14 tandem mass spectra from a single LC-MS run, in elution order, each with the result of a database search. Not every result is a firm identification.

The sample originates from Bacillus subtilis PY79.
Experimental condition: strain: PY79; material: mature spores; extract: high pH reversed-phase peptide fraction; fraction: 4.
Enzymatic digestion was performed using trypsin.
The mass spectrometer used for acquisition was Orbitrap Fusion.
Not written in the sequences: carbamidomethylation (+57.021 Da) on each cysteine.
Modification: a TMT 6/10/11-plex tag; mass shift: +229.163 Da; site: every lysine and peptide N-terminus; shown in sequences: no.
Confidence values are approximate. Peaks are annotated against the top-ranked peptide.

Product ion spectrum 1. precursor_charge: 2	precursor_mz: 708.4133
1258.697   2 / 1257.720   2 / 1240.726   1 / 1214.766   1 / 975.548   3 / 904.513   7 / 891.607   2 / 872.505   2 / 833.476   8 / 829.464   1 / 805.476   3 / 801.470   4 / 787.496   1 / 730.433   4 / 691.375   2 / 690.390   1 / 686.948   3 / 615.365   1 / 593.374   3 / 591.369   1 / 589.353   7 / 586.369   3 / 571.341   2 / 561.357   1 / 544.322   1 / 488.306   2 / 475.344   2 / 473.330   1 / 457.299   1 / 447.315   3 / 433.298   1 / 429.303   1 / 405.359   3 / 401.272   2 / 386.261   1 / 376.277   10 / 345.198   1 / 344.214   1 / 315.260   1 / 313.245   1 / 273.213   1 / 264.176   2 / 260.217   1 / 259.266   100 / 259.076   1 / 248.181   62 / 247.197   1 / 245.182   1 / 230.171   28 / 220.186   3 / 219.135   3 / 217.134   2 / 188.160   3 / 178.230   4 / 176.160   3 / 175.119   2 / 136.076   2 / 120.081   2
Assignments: no ion series assigned
Shortlist: unidentified

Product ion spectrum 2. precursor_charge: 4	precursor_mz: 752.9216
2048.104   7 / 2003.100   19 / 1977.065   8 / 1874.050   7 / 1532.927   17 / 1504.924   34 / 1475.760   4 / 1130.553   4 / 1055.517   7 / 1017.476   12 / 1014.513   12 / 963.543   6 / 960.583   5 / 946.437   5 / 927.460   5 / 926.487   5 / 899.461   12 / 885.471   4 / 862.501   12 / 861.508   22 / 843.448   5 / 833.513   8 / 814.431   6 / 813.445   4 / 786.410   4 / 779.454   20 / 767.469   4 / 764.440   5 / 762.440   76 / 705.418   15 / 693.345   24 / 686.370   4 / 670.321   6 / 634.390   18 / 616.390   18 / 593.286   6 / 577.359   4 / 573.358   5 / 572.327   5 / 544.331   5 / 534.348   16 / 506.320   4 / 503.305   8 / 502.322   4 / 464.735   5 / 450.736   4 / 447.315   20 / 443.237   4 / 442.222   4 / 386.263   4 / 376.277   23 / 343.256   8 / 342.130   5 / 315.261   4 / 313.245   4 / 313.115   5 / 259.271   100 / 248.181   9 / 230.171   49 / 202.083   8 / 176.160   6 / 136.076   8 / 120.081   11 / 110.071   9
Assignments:
| m/z | ion |
|---|---|
| 376.28 | y1 |
| 447.32 | y2 |
| 534.35 | y3 |
| 764.44 | y5 |
| 1475.76 | y11 |
| 1977.07 | y14 |
| 2048.10 | y15 |
| 343.26 | b1 |
| 506.32 | b2 |
| 577.36 | b3 |
| 705.42 | b5 |
| 762.44 | b6 |
| 861.51 | b7 |
| 960.58 | b8 |
| 1532.93 | b12 |
| 1874.05 | b15 |
| 2003.10 | b16 |
| 315.26 | a1 |
| 833.51 | a7 |
| 342.13 | PED internal |
| 502.32 | GSK internal |
| 573.36 | AGSK internal |
| 136.08 | imm(Y) |
| 230.17 | cleaved tag |
Shortlist:
1. LYAGAGVVAGSKPEDELQETSAK with an M+1 precursor	very high, 99%
Modifications: only the fixed ones
Formula: C124[13C]12H222N29[15N]3O43
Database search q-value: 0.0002
Protein match: Isochorismate synthase DhbC (dhbC, P45744)

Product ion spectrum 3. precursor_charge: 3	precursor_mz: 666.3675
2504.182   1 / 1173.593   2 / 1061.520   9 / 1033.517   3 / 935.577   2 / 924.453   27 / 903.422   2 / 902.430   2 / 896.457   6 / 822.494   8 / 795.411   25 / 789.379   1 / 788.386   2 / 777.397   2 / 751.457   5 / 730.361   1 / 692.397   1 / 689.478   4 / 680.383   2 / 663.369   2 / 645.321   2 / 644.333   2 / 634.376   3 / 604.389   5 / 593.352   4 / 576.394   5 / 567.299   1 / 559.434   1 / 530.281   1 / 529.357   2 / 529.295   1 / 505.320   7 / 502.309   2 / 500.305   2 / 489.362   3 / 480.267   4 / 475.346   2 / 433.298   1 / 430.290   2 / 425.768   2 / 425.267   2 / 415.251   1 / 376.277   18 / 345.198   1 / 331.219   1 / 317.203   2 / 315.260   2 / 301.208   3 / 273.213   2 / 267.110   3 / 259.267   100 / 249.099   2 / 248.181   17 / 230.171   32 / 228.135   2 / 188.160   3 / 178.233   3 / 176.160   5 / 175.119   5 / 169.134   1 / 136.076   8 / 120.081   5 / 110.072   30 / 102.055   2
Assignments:
| m/z | ion |
|---|---|
| 376.28 | y1 |
| 505.32 | y2 |
| 604.39 | y3 |
| 751.46 | y4 |
| 822.49 | y5 |
| 935.58 | y6 |
| 317.20 | b1 |
| 480.27 | b2 |
| 593.35 | b3 |
| 680.38 | b4 |
| 795.41 | b5 |
| 924.45 | b6 |
| 1061.52 | b7 |
| 777.40 | b5-H2O |
| 896.46 | a6 |
| 1033.52 | a7 |
| 102.06 | imm(E) |
| 110.07 | imm(H) |
| 120.08 | imm(F) |
| 136.08 | imm(Y) |
| 230.17 | cleaved tag |
Shortlist:
1. SYLSDEHIAFVEK with an M+1 precursor	very high, 99%
Modifications: only the fixed ones
Formula: C86[13C]8H144N18[15N]2O27
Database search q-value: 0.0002
Protein match: GTP pyrophosphokinase (relA, O54408)

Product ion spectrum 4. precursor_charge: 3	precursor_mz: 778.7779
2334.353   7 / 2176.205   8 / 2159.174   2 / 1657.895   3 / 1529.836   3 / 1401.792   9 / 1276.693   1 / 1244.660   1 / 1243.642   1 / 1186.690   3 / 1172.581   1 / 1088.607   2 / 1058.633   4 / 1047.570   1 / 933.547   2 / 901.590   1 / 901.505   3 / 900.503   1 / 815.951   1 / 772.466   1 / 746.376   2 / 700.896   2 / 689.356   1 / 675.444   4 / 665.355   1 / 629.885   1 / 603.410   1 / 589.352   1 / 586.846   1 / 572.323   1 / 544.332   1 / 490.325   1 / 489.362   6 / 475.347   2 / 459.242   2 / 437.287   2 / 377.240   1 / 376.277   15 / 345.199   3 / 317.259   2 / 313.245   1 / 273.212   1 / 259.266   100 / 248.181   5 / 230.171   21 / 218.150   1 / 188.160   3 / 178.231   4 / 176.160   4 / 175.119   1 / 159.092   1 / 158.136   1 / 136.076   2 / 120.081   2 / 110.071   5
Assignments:
| m/z | ion |
|---|---|
| 376.28 | y1 |
| 489.36 | y2 |
| 675.44 | y3 |
| 1047.57 | y6 |
| 345.20 | b1 |
| 459.24 | b2 |
| 572.32 | b3 |
| 1058.63 | b5 |
| 1186.69 | b7 |
| 700.90 | b9²⁺ |
| 1529.84 | b10 |
| 1657.90 | b11 |
| 544.33 | a3 |
| 159.09 | imm(W) |
| 230.17 | cleaved tag |
Shortlist:
1. DNLKEAGVDEQWLK with an M+2 precursor	very high, 99%
Modifications: only the fixed ones
Formula: C96[13C]12H173N22[15N]3O31
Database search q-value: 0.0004
Protein match: UPF0702 transmembrane protein YetF (yetF, O31533)

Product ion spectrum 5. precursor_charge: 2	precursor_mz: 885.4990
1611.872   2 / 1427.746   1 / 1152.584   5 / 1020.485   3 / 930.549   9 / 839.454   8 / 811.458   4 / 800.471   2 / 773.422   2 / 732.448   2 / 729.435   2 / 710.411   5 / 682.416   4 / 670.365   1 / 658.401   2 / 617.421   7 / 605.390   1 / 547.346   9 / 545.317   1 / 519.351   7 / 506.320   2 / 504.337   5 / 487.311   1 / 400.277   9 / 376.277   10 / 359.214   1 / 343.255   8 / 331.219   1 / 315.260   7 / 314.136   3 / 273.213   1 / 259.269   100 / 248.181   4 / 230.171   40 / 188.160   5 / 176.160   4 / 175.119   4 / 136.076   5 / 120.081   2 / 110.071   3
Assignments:
| m/z | ion |
|---|---|
| 376.28 | y1 |
| 504.34 | y2 |
| 617.42 | y3 |
| 732.45 | y4 |
| 930.55 | y6 |
| 343.26 | b1 |
| 400.28 | b2 |
| 547.35 | b3 |
| 710.41 | b4 |
| 839.45 | b5 |
| 1152.58 | b8 |
| 487.31 | y2-NH3 |
| 315.26 | a1 |
| 519.35 | a3 |
| 682.42 | a4 |
| 811.46 | a5 |
| 314.14 | PTD internal |
| 120.08 | imm(F) |
| 136.08 | imm(Y) |
| 230.17 | cleaved tag |
Shortlist:
1. LGFYEPTDIQK with an M+1 precursor	very high, 99%
Modifications: only the fixed ones
Formula: C77[13C]8H131N15[15N]2O23
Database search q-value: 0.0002
Protein match: DEAD-box ATP-dependent RNA helicase CshB (cshB, P54475)

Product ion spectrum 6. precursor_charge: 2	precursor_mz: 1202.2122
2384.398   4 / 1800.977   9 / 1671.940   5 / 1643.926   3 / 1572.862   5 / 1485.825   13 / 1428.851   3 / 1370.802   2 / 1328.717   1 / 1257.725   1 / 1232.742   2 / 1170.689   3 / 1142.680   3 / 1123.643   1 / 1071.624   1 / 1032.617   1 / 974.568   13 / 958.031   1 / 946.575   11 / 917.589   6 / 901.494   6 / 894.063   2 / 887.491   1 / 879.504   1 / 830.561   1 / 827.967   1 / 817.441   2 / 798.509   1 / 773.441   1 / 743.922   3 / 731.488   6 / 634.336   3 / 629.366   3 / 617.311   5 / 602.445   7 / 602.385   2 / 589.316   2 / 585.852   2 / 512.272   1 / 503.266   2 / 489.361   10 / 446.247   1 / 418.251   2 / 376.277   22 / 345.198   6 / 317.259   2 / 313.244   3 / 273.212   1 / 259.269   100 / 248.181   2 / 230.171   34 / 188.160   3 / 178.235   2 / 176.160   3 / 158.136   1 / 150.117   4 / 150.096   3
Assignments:
| m/z | ion |
|---|---|
| 376.28 | y1 |
| 489.36 | y2 |
| 602.45 | y3 |
| 731.49 | y4 |
| 830.56 | y5 |
| 917.59 | y6 |
| 1032.62 | y7 |
| 1232.74 | y9 |
| 1428.85 | y11 |
| 345.20 | b1 |
| 446.25 | b2 |
| 503.27 | b3 |
| 617.31 | b4 |
| 974.57 | b5 |
| 1071.62 | b6 |
| 1170.69 | b7 |
| 1257.73 | b8 |
| 629.37 | b8²⁺ |
| 1370.80 | b9 |
| 1485.83 | b10 |
| 1572.86 | b11 |
| 1671.94 | b12 |
| 1800.98 | b13 |
| 418.25 | a2 |
| 589.32 | a4 |
| 946.58 | a5 |
| 512.27 | PVSLD internal |
| 230.17 | cleaved tag |
Shortlist:
1. DTGNKPVSLDSVELIK with an M+1 precursor	very high, 99%
Modifications: only the fixed ones
Formula: C98[13C]12H187N22[15N]3O33
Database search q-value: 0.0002
Protein match: General stress protein Ctc (ctc, P14194)

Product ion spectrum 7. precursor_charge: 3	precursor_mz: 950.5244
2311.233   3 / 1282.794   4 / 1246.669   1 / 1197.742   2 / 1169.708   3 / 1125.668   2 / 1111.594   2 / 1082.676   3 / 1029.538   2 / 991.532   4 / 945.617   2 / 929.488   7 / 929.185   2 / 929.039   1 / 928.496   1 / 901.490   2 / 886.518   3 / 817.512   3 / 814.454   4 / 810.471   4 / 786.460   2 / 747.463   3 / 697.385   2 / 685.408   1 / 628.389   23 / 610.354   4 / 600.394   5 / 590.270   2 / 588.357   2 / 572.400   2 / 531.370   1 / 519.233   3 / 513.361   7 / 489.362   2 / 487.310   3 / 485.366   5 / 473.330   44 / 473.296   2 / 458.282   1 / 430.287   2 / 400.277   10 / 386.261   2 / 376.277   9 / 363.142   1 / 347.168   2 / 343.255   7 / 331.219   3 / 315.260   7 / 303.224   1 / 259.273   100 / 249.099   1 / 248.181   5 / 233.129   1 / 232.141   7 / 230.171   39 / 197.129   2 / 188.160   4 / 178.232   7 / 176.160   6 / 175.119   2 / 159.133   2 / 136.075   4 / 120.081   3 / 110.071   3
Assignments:
| m/z | ion |
|---|---|
| 376.28 | y1 |
| 473.33 | y2 |
| 588.36 | y3 |
| 945.62 | y4 |
| 1082.68 | y5 |
| 1169.71 | y6 |
| 1282.79 | y7 |
| 343.26 | b1 |
| 400.28 | b2 |
| 513.36 | b3 |
| 628.39 | b4 |
| 685.41 | b5 |
| 814.45 | b6 |
| 928.50 | b7 |
| 2311.23 | b17-CH4SO |
| 315.26 | a1 |
| 485.37 | a3 |
| 600.39 | a4 |
| 786.46 | a6 |
| 610.35 | HKD internal |
| 697.39 | SHKD internal |
| 110.07 | imm(H) |
| 136.08 | imm(Y) |
| 230.17 | cleaved tag |
Shortlist:
1. LGIN[+0.9840]GENM[+15.9949]VYLDLSHKDPK with an M+2 precursor	high, 90%
Modifications: deamidation on N4 and oxidation on M8
Formula: C118[13C]12H210N27[15N]3O38S
Protein match: Succinate dehydrogenase flavoprotein subunit (sdhA, P08065)

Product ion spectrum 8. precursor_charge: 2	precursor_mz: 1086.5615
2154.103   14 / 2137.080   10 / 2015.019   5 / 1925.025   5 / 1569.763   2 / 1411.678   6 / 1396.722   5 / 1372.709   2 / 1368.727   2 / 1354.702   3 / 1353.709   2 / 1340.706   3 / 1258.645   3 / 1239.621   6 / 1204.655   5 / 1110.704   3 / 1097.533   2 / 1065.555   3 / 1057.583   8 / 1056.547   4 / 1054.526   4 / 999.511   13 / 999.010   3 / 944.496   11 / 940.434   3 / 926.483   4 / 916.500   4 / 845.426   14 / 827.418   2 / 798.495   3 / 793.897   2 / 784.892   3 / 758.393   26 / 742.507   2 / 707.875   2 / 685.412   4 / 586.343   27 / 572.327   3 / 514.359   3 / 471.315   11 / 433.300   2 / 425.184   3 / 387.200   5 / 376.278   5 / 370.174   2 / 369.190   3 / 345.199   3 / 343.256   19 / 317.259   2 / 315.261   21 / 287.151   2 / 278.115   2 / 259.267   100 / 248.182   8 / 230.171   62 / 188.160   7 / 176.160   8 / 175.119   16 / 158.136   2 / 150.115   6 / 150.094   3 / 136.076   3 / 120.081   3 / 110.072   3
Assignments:
| m/z | ion |
|---|---|
| 175.12 | y1 |
| 387.20 | y3 |
| 343.26 | b1 |
| 471.32 | b2 |
| 586.34 | b3 |
| 758.39 | b5 |
| 845.43 | b6 |
| 944.50 | b7 |
| 1057.58 | b8 |
| 1204.66 | b9 |
| 999.01 | b15²⁺ |
| 369.19 | y3-H2O |
| 370.17 | y3-NH3 |
| 1097.53 | y8-NH3 |
| 1396.72 | y11-NH3 |
| 784.89 | y13-NH3²⁺ |
| 827.42 | b6-H2O |
| 926.48 | b7-H2O |
| 315.26 | a1 |
| 916.50 | a7 |
| 425.18 | FYN internal |
| 120.08 | imm(F) |
| 136.08 | imm(Y) |
| 230.17 | cleaved tag |
| 999.51 | b15²⁺+i |
Shortlist:
1. IQDGDSVIFYNFRPDR with an M+1 precursor	very high, 99%
Modifications: only the fixed ones
Formula: C95[13C]4H148N25[15N]O29
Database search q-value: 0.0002
Protein match: 2,3-bisphosphoglycerate-independent phosphoglycerate mutase (gpmI, P39773)

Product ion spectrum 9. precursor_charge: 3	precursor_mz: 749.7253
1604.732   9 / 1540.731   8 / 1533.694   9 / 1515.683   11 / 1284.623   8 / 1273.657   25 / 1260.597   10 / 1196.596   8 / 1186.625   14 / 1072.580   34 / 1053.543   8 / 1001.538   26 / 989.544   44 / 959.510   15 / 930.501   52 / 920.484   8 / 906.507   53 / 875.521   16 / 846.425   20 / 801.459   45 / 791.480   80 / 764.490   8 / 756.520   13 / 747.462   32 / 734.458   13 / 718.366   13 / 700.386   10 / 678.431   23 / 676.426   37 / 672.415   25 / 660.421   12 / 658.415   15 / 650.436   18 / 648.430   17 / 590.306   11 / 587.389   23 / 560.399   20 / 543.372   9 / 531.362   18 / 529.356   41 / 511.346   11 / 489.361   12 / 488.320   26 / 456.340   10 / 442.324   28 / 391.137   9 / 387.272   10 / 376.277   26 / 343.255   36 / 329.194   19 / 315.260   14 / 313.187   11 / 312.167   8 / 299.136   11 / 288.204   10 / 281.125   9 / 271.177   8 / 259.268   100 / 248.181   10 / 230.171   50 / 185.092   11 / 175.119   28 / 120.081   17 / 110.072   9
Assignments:
| m/z | ion |
|---|---|
| 175.12 | y1 |
| 329.19 | y3 |
| 590.31 | y5 |
| 718.37 | y6 |
| 846.43 | y7 |
| 959.51 | y8 |
| 343.26 | b1 |
| 456.34 | b2 |
| 543.37 | b3 |
| 672.42 | b4 |
| 801.46 | b5 |
| 930.50 | b6 |
| 1001.54 | b7 |
| 1072.58 | b8 |
| 312.17 | y3-NH3 |
| 315.26 | a1 |
| 120.08 | imm(F) |
| 230.17 | cleaved tag |
Shortlist:
1. LLSEEEAASQIQQFNPGR with an M+1 precursor	very high, 98%
Modifications: only the fixed ones
Formula: C94[13C]4H157N26[15N]O33
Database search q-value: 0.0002
Protein match: Surfactin synthase subunit 1 (srfAA, P27206)

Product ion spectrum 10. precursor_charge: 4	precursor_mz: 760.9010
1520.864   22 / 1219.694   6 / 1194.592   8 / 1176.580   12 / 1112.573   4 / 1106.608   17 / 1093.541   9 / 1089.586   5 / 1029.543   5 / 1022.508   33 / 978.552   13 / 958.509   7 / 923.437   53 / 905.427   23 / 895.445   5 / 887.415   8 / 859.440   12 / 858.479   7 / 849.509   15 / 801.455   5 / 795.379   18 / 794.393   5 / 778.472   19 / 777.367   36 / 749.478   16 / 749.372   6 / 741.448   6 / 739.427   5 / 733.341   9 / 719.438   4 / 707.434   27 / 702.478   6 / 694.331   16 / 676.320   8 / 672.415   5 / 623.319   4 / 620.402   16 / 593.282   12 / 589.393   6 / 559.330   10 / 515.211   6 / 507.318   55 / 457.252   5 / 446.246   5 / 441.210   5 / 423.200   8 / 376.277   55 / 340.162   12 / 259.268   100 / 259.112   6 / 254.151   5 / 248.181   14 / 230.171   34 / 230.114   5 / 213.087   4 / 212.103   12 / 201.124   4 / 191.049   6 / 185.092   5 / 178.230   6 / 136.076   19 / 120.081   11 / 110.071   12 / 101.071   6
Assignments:
| m/z | ion |
|---|---|
| 376.28 | y1 |
| 507.32 | y2 |
| 620.40 | y3 |
| 707.43 | y4 |
| 778.47 | y5 |
| 849.51 | y6 |
| 978.55 | y7 |
| 1106.61 | y8 |
| 1219.69 | y9 |
| 446.25 | b2 |
| 593.28 | b3 |
| 694.33 | b4 |
| 795.38 | b5 |
| 923.44 | b6 |
| 1022.51 | b7 |
| 1093.54 | b8 |
| 1194.59 | b9 |
| 1089.59 | y8-NH3 |
| 676.32 | b4-H2O |
| 777.37 | b5-H2O |
| 859.44 | b6-CH4SO |
| 905.43 | b6-H2O |
| 958.51 | b7-CH4SO |
| 1029.54 | b8-CH4SO |
| 1176.58 | b9-H2O |
| 895.45 | a6 |
| 185.09 | SP internal |
| 201.12 | TV internal |
| 212.10 | PN internal |
| 230.11 | TQ internal |
| 340.16 | PNQ internal |
| 441.21 | PNQT internal |
| 101.07 | imm(Q) |
| 230.17 | cleaved tag |
Shortlist:
1. DTM[+15.9949]TTQVATVSPNQTIQEAASLMK with an M+1 precursor	high, 95%
Modifications: oxidation on M3
Formula: C122[13C]8H221N31[15N]2O45S2
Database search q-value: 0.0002
Protein match: CBS domain-containing protein YhcV (yhcV, P54606)

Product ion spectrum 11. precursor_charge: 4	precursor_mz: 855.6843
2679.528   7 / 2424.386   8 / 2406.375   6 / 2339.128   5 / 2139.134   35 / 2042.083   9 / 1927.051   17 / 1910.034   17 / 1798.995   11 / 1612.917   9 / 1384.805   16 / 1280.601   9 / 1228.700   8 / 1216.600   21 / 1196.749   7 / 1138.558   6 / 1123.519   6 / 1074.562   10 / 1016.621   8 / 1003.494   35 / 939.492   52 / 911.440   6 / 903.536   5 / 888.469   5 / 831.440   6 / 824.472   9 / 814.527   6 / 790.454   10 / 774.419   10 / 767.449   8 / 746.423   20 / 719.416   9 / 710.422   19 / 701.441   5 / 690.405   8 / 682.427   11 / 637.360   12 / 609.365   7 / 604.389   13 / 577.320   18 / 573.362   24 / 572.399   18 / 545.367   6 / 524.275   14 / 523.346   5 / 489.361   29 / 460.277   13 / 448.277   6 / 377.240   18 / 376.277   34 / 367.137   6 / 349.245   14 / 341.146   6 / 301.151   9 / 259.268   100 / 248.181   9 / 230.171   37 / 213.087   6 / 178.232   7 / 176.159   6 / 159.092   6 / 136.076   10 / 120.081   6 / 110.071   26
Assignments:
| m/z | ion |
|---|---|
| 376.28 | y1 |
| 489.36 | y2 |
| 604.39 | y3 |
| 719.42 | y4 |
| 790.45 | y5 |
| 903.54 | y6 |
| 1016.62 | y7 |
| 1228.70 | y9 |
| 1384.81 | y10 |
| 1612.92 | y12 |
| 1799.00 | y13 |
| 1927.05 | y14 |
| 2042.08 | y15 |
| 2139.13 | y16 |
| 377.24 | b1 |
| 524.28 | b2 |
| 637.36 | b3 |
| 774.42 | b4 |
| 831.44 | b5 |
| 888.47 | b6 |
| 1003.49 | b7 |
| 1280.60 | b9 |
| 1910.03 | y14-NH3 |
| 460.28 | b2-CH4SO |
| 573.36 | b3-CH4SO |
| 710.42 | b4-CH4SO |
| 939.49 | b7-CH4SO |
| 1216.60 | b9-CH4SO |
| 349.25 | a1 |
| 609.37 | a3 |
| 746.42 | a4 |
| 213.09 | PD internal |
| 341.15 | PDQ internal |
| 367.14 | HGGD internal |
| 110.07 | imm(H) |
| 120.08 | imm(F) |
| 136.08 | imm(Y) |
| 159.09 | imm(W) |
| 230.17 | cleaved tag |
Shortlist:
1. FM[+15.9949]LHGGDYNPDQWLDRPDILADDIK with an M+1 precursor	very high, 98%
Modifications: oxidation on M2
Formula: C148[13C]8H234N36[15N]2O46S
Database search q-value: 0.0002

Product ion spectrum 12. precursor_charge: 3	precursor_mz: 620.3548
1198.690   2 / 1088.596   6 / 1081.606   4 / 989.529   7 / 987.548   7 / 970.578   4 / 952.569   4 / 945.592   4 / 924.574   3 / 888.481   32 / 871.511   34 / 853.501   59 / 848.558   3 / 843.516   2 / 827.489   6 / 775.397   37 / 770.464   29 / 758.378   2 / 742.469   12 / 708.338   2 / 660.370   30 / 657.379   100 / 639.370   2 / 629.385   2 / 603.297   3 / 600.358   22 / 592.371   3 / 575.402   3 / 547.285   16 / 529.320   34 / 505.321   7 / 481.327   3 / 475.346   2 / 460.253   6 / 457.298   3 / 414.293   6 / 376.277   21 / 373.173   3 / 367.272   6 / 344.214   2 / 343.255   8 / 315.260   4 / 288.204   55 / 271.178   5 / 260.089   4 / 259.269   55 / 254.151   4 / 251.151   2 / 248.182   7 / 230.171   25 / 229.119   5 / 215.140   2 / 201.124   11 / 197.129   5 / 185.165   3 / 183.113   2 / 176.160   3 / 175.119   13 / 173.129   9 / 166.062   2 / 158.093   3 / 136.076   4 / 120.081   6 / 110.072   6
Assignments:
| m/z | ion |
|---|---|
| 175.12 | y1 |
| 288.20 | y2 |
| 460.25 | y4 |
| 547.29 | y5 |
| 660.37 | y6 |
| 775.40 | y7 |
| 888.48 | y8 |
| 987.55 | y9 |
| 1088.60 | y10 |
| 343.26 | b1 |
| 414.29 | b2 |
| 529.32 | b3 |
| 600.36 | b4 |
| 657.38 | b5 |
| 770.46 | b6 |
| 871.51 | b7 |
| 970.58 | b8 |
| 1198.69 | b10 |
| 158.09 | y1-NH3 |
| 271.18 | y2-NH3 |
| 758.38 | y7-NH3 |
| 639.37 | b5-H2O |
| 853.50 | b7-H2O |
| 952.57 | b8-H2O |
| 315.26 | a1 |
| 629.39 | a5 |
| 742.47 | a6 |
| 843.52 | a7 |
| 173.13 | TV-CO internal |
| 183.11 | TV-H2O internal |
| 197.13 | IT-H2O internal |
| 201.12 | TV internal |
| 215.14 | IT internal |
| 229.12 | ID internal |
| 260.09 | SGD internal |
| 373.17 | DLSG internal |
| 230.17 | cleaved tag |
Shortlist:
1. LADAGITVIDLSGDLR with an M+1 precursor	very high, 99%
Modifications: only the fixed ones
Formula: C78[13C]4H141N20[15N]O27
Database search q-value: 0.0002
Protein match: N-acetyl-gamma-glutamyl-phosphate reductase (argC, P23715)

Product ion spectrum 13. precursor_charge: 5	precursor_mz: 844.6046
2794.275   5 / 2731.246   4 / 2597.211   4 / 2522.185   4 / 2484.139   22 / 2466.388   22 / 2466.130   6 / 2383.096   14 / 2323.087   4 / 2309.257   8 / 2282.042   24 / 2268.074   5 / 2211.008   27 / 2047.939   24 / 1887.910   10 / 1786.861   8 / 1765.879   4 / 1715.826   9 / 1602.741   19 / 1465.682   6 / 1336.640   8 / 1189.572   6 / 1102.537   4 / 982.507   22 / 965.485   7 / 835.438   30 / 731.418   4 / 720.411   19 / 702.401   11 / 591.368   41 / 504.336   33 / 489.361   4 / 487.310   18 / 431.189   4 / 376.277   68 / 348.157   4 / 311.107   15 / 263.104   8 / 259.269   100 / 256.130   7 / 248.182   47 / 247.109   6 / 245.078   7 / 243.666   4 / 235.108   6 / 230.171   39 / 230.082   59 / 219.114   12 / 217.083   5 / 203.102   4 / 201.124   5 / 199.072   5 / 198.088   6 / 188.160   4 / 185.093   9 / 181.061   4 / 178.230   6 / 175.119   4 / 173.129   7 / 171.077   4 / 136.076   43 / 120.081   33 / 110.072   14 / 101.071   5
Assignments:
| m/z | ion |
|---|---|
| 376.28 | y1 |
| 504.34 | y2 |
| 591.37 | y3 |
| 720.41 | y4 |
| 835.44 | y5 |
| 982.51 | y6 |
| 487.31 | y2-NH3 |
| 702.40 | y4-H2O |
| 965.49 | y6-NH3 |
| 2211.01 | b17-CH4SO |
| 101.07 | imm(Q) |
| 110.07 | imm(H) |
| 120.08 | imm(F) |
| 136.08 | imm(Y) |
| 230.17 | cleaved tag |
Shortlist:
1. YM[+15.9949]TTAYCTALHEFSHESLYQDIQSIFDESQK with an M+2 precursor	low, 55%
2. other	low, 45%

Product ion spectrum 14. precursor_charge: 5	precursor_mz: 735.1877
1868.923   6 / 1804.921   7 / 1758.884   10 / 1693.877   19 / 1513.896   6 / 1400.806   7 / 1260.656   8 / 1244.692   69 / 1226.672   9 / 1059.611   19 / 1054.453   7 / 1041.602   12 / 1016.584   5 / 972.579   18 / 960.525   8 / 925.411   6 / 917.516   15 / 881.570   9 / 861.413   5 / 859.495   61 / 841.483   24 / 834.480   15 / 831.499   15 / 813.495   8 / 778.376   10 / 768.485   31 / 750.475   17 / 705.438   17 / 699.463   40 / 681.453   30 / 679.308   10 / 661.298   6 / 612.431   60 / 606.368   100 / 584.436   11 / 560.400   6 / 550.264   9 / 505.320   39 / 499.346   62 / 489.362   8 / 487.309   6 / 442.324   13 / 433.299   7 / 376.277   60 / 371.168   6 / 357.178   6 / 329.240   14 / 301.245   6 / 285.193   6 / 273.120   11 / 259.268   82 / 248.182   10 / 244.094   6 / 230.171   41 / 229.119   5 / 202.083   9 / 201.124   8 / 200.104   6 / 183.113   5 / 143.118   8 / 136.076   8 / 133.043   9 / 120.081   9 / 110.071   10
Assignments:
| m/z | ion |
|---|---|
| 376.28 | y1 |
| 505.32 | y2 |
| 606.37 | y3 |
| 705.44 | y4 |
| 834.48 | y5 |
| 1758.88 | y13 |
| 329.24 | b1 |
| 442.32 | b2 |
| 499.35 | b3 |
| 612.43 | b4 |
| 699.46 | b5 |
| 859.50 | b6 |
| 972.58 | b7 |
| 1059.61 | b8 |
| 1244.69 | b10 |
| 487.31 | y2-H2O |
| 917.52 | y6-CH4SO |
| 1016.58 | y7-CH4SO |
| 1260.66 | y9-CH4SO |
| 1868.92 | y14-H2O |
| 681.45 | b5-H2O |
| 841.48 | b6-H2O |
| 1041.60 | b8-H2O |
| 1226.67 | b10-H2O |
| 301.25 | a1 |
| 584.44 | a4 |
| 831.50 | a6 |
| 183.11 | IS-H2O internal |
| 200.10 | AAG internal |
| 201.12 | IS internal |
| 202.08 | SN internal |
| 229.12 | LD internal |
| 244.09 | DQ internal |
| 273.12 | SNA internal |
| 357.18 | LDQ internal |
| 550.26 | PLSHD internal |
| 679.31 | PLSHDE internal |
| 110.07 | imm(H) |
| 133.04 | imm(C(cam)) |
| 230.17 | cleaved tag |
Shortlist:
1. VLGISCISNAAAGILDQPLSHDEVM[+15.9949]EVTEK with an M+1 precursor	high, 95%
Modifications: oxidation on M25
Formula: C152[13C]8H266N38[15N]2O53S2
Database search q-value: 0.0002
Protein match: Purine nucleoside phosphorylase 1 (punA, P46354)